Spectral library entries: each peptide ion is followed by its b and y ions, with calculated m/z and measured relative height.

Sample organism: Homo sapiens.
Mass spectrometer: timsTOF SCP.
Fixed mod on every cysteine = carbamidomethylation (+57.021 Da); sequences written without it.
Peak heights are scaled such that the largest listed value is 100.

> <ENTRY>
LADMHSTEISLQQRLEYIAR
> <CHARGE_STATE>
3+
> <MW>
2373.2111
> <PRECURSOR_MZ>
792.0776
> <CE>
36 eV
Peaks
(300.1554) 100.0 = b(3)
(522.3035) 58.5 = y(4)
(524.7985) 82.9 = y(8)++
(568.2548) 52.2 = b(5)
(645.3699) 49.6 = y(10)++
(651.3461) 39.6 = y(5)
(655.2868) 39.6 = b(6)
(688.8859) 42.3 = y(11)++
(745.4279) 52.2 = y(12)++
(805.9014) 8.1 = b(14)++
(809.9492) 45.9 = y(13)++
(860.4730) 45.9 = y(14)++
(903.9891) 49.6 = y(15)++
(926.9647) 84.7 = b(16)++
(972.5185) 48.7 = y(16)++
(998.4612) 63.1 = b(9)
(1095.5522) 50.4 = y(18)++

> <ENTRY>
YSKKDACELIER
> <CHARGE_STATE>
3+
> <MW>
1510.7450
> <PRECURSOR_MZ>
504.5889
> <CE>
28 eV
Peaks
(251.1026) 27.2 = b(2)
(304.1616) 20.6 = y(2)
(347.1819) 22.4 = b(6)++
(379.1976) 22.7 = b(3)
(410.2051) 21.2 = y(6)++
(417.2456) 40.9 = y(3)
(427.1973) 3.0 = b(7)++
(491.7186) 14.6 = b(8)++
(507.2926) 15.2 = b(4)
(530.3297) 100.0 = y(4)
(548.2606) 25.4 = b(9)++
(567.2846) 24.2 = y(9)++
(622.3195) 23.0 = b(5)
(631.3321) 28.1 = y(10)++
(659.3723) 37.6 = y(5)
(674.8481) 36.4 = y(11)++
(693.3566) 11.9 = b(6)
(819.4029) 9.9 = y(6)
(853.3873) 18.5 = b(7)
(890.4400) 10.4 = y(7)
(982.4299) 11.6 = b(8)
(1005.4670) 3.6 = y(8)
(1133.5619) 22.4 = y(9)
(1208.5980) 7.5 = b(10)

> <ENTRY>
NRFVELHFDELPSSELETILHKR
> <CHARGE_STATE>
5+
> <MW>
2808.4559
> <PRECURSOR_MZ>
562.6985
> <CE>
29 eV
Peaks
(271.1513) 23.6 = b(2)
(303.2139) 27.9 = y(2)
(380.2110) 42.9 = b(6)++
(384.2480) 39.9 = y(6)++
(418.2197) 18.0 = b(3)
(440.2728) 40.3 = y(3)
(448.7405) 62.6 = b(7)++
(448.7693) 26.6 = y(7)++
(505.3113) 9.4 = y(8)++
(522.2747) 37.3 = b(8)++
(553.3569) 64.0 = y(4)
(569.8326) 33.5 = y(9)++
(579.7881) 100.0 = b(9)++
(613.3486) 39.9 = y(10)++
(644.3094) 36.9 = b(10)++
(646.3307) 40.3 = b(5)
(656.8646) 24.0 = y(11)++
(666.4410) 21.9 = y(5)
(700.8515) 40.3 = b(11)++
(705.3910) 25.3 = y(12)++
(749.3779) 20.2 = b(12)++
(759.4148) 31.8 = b(6)
(767.4886) 14.6 = y(6)
(896.4737) 14.6 = b(7)
(896.5312) 3.9 = y(7)
(1009.6153) 30.1 = y(8)

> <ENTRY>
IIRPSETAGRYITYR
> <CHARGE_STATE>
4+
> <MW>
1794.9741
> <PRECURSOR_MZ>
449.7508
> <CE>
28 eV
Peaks
(338.1823) 22.2 = y(2)
(383.2765) 55.6 = b(3)
(439.2299) 100.0 = y(3)
(464.7536) 21.6 = y(7)++
(500.2722) 47.1 = y(8)++
(550.7960) 62.7 = y(9)++
(552.3140) 47.7 = y(4)
(567.3613) 18.3 = b(5)
(622.8409) 37.3 = b(11)++
(658.8333) 25.5 = y(11)++
(696.4039) 17.0 = b(6)
(707.3597) 72.6 = y(12)++
(715.3774) 35.9 = y(5)

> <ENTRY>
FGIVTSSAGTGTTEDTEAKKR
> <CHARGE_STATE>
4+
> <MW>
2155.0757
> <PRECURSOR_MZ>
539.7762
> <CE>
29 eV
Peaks
(205.0972) 32.0 = b(2)
(303.2139) 20.9 = y(2)
(318.1812) 51.6 = b(3)
(417.2496) 44.4 = b(4)
(424.2352) 52.9 = y(7)++
(431.3089) 28.8 = y(3)
(488.7565) 71.2 = y(8)++
(502.3460) 71.2 = y(4)
(518.2973) 20.3 = b(5)
(539.2804) 37.3 = y(9)++
(589.8042) 100.0 = y(10)++
(605.3293) 39.2 = b(6)
(618.3149) 59.5 = y(11)++
(631.3886) 13.1 = y(5)
(668.8388) 16.3 = y(12)++
(692.3614) 52.3 = b(7)
(697.3495) 36.6 = y(13)++
(732.4363) 77.8 = y(6)
(732.8681) 59.5 = y(14)++
(819.9001) 31.4 = y(16)++
(847.4632) 40.5 = y(7)
(976.5002) 20.9 = y(19)++
(976.5058) 28.8 = y(8)
(1077.5535) 5.9 = y(9)

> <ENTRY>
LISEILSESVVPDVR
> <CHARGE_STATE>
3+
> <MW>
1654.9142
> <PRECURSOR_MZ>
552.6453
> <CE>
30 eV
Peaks
(227.1754) 85.4 = b(2)
(274.1874) 69.1 = y(2)
(293.1714) 53.6 = y(5)++
(314.2074) 57.3 = b(3)
(389.2143) 21.8 = y(3)
(443.2500) 72.7 = b(4)
(486.2671) 79.1 = y(4)
(494.2589) 30.0 = y(9)++
(556.3341) 44.6 = b(5)
(585.3355) 100.0 = y(5)
(607.3430) 47.3 = y(11)++
(669.4182) 83.6 = b(6)
(684.4039) 39.1 = y(6)
(756.4502) 61.8 = b(7)
(771.4359) 40.9 = y(7)
(885.4928) 37.3 = b(8)
(900.4785) 68.2 = y(8)